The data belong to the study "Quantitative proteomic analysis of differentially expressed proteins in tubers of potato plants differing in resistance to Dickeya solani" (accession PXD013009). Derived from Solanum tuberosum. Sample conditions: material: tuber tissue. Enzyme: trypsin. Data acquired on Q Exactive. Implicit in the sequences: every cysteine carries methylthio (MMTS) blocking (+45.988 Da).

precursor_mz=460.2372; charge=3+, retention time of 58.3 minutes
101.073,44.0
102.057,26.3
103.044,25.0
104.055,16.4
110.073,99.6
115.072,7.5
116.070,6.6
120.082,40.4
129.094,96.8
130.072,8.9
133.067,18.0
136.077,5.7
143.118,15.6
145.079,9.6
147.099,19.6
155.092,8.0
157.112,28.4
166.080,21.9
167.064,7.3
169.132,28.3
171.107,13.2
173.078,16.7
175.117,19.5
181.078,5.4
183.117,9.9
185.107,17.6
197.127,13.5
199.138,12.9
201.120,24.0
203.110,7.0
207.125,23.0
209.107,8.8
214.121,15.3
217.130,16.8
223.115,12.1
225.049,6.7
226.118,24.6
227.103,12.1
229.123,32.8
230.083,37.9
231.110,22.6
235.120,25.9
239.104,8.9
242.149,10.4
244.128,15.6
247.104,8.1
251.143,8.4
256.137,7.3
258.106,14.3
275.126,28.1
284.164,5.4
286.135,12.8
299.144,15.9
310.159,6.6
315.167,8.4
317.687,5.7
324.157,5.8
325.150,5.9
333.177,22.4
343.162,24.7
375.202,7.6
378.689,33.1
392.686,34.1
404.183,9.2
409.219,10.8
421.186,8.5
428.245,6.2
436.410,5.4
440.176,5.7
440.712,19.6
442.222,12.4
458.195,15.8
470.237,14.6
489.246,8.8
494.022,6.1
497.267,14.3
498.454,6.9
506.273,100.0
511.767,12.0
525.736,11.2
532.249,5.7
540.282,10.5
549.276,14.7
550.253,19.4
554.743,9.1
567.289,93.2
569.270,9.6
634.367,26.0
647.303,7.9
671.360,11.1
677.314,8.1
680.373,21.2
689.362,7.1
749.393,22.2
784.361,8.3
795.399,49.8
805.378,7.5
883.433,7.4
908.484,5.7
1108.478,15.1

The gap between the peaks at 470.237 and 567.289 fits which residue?
Between the peaks lies a gap of 97.052, matching proline (P), for which the residue mass is 97.053.

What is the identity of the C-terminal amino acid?
Lysine, written K.

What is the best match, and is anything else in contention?
GALDGGLDIPHGEK
Confidence: firm, 99%

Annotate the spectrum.
333.177 is y3 | 470.237 is y4 | 567.289 is y5 | 680.373 is y6 | 795.399 is y7 | 908.484 is y8 | 511.767 is y10 2+ | 242.149 is b3 | 315.167 is y3-H2O | 549.276 is y5-H2O | 101.073 is a2 | 343.162 is internal LDGG | 421.186 is internal PHGE | 110.073 is Imm-H